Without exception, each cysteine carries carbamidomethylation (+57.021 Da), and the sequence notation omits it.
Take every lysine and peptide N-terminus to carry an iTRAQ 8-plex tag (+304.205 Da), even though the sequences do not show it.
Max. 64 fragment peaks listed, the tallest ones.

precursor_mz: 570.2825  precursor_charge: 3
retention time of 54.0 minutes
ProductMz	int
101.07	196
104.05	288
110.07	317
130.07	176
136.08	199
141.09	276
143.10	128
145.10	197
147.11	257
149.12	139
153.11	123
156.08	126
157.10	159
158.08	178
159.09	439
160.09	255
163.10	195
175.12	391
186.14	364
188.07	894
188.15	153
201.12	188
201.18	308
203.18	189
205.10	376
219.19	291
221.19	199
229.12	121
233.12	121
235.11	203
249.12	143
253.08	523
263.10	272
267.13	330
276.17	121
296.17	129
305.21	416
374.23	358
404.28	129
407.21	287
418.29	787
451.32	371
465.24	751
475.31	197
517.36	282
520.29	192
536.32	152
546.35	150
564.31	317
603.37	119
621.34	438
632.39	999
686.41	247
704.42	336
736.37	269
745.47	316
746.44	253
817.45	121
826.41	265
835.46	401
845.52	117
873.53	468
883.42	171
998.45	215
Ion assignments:
Imm-M 104.05
y1 175.12
y2 276.17
y3 407.21
b1 465.24
y4 520.29
a2 536.32
b2 564.31
y5 621.34
y6 736.37
b4 826.41
y7 883.42
y8 998.45
Potential peptides:
* CVFDFDTLMTR (99%)
Modifications: only the fixed ones
Theoretical neutral mass: 1707.8267 Da
Precursor mass error: -0.6 ppm
Source protein: Uncharacterized protein (C7M84_011341, A0A423T1F8)
Location: 98-108
Organism: Penaeus vannamei
Precursor neutral mass: 1707.826 Da

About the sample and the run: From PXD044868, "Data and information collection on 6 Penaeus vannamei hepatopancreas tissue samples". Material from Penaeus vannamei was analysed. The sample: material: hepatopancreas; treatment: white spot syndrome virus infection; time: 12 h post infection. Digested with trypsin. Spectra were acquired on Q Exactive HF.